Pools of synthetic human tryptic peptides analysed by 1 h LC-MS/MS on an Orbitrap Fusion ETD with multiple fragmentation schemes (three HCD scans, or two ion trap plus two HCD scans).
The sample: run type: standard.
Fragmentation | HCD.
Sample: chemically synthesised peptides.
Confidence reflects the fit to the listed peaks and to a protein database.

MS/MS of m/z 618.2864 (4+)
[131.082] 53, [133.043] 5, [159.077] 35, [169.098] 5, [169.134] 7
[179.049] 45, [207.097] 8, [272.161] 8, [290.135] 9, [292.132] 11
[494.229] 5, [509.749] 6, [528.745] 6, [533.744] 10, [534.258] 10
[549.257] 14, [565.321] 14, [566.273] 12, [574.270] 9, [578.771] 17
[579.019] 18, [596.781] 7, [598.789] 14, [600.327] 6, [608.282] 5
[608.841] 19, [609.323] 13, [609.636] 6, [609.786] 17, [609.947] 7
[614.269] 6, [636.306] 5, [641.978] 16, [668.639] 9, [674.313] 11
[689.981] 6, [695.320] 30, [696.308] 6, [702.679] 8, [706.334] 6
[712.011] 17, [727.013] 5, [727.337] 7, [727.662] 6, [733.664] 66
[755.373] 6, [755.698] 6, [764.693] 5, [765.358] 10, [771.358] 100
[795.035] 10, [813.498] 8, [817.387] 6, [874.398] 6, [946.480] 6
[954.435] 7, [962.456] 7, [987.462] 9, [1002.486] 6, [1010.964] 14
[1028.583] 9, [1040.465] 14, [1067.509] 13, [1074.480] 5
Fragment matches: y1 at 179.049 | y2 at 292.132 | y9^2+ at 549.257 | y10^2+ at 598.789 | y16^2+ at 962.456 | y16^3+ at 641.978 | y17^3+ at 695.320 | y18^3+ at 733.664 | y19^3+ at 771.358 | y19^4+ at 578.771 | y20^3+ at 795.035 | b2 at 159.077 | b3 at 272.161 | b19^3+ at 727.013 | b20^3+ at 764.693 | b13-17^2+ at 727.337 | a2 at 131.082 | imm C(cam) at 133.043 | y19^4+ isotope at 579.019
Top candidate: SALDC[+57.0215]PHQHLDVPHGKEEQIC[+57.0215] (very strong)
PTMs: carbamidomethylation on C5 and carbamidomethylation on C21
Elemental formula: C103H160N32O35S2
Monoisotopic mass: 2469.1165 Da
Mass error: -0.0 ppm
Bond coverage: 9 of 20